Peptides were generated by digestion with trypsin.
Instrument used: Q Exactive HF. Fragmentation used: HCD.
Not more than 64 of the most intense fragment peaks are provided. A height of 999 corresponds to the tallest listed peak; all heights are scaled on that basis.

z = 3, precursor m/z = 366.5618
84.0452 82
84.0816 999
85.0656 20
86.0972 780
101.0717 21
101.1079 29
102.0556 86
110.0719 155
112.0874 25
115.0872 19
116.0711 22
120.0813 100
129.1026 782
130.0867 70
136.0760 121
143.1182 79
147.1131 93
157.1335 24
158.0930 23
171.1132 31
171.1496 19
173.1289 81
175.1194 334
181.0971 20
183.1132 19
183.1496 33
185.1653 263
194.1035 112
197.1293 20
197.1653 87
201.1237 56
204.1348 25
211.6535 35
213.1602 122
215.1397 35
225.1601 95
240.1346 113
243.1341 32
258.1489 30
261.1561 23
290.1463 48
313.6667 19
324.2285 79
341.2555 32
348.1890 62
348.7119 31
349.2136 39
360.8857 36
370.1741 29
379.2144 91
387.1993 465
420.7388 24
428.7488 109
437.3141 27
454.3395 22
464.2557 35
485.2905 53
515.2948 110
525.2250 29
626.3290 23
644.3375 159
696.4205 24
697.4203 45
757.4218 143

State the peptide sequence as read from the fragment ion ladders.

The precursor's neutral mass is 1096.664 Da, given m/z 366.5618 and charge 3+.

y ions, from the C-terminus, starting at water plus a proton (19.018):
y1 175.1194: +156.1016 = R
y2 290.1463: +115.0269 = D
y3 387.1993: +97.0530 = P
y4 515.2948: +128.0955 = K
y5 644.3375: +129.0427 = E
y6 757.4218: +113.0843 = L/I
MH+ minus the last y ion: 340.25 = a gap, left open

b series, N-terminal end first, starting from the mass of a proton (1.007):
b? 341.2555: +340.2482 = a gap, left open
b? 454.3395: +113.0840 = L/I

Combined: [340.2482]LEKPDR. These steps give only the mass of each gap. L = Leu or Ile.

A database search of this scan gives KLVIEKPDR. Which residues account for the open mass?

- KLV: calculated 340.247, observed 340.2482
The peptide's calculated mass is 1096.660 Da.

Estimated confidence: 0.99
Identified fragments:
84.05 imm E-H2O
84.08 imm K-NH3
86.10 imm L/I
101.11 a1
102.06 imm E
112.09 imm R-NH3
158.09 y1-NH3
175.12 y1
185.17 int(LV-CO)
194.10 y3++
213.16 int(LV)
215.14 int(IE-CO)
225.16 b2-NH3
243.13 int(IE)
258.15 y4++
290.15 y2
313.67 y5-H2O++
324.23 b3-NH3
341.26 b3
360.89 parent-NH3+++
370.17 y3-NH3
379.21 y6++
387.20 y3
428.75 y7++
437.31 b4-NH3
454.34 b4
485.29 y8++
515.29 y4
626.33 y5-H2O
644.34 y5
757.42 y6